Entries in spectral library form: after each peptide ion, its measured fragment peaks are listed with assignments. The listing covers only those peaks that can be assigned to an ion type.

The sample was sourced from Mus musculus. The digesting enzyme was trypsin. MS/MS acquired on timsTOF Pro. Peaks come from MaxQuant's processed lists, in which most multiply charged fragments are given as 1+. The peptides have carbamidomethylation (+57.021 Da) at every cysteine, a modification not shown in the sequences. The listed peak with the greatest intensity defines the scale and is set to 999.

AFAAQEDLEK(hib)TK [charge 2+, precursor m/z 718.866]
948.487:999 y_7
1218.620:873 y_10
819.443:812 y_6
1076.548:712 y_8
1147.580:591 y_9
1365.692:289 y_11
618.288:261 b_6
591.333:255 y_4
489.246:220 b_5
290.150:197 b_3
710.364:197 precursor-NH3 2+
1189.582:164 b_10
1201.597:155 y_10-NH3
975.448:147 b_9
462.291:126 y_3
704.424:104 y_5
1059.536:90 y_8-NH3
472.218:89 b_5-NH3
1130.573:61 y_9-NH3
329.147:46 AQE internal
802.412:45 y_6-NH3
248.158:42 y_2
565.783:33 y_9-NH3 2+
930.479:33 y_7-H2O
219.111:31 b_2
Est. probability: 0.90

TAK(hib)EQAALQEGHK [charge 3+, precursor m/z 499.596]
1496.774:999 precursor
1324.690:215 y_11
1395.714:57 y_12
598.293:44 y_5
786.395:26 b_7
1306.678:23 y_11-H2O
1092.556:22 y_10-H2O
711.382:22 y_6
782.422:17 y_7
1110.544:15 y_10
493.589:14 precursor-H2O 3+
470.237:14 y_4
Est. probability: 0.85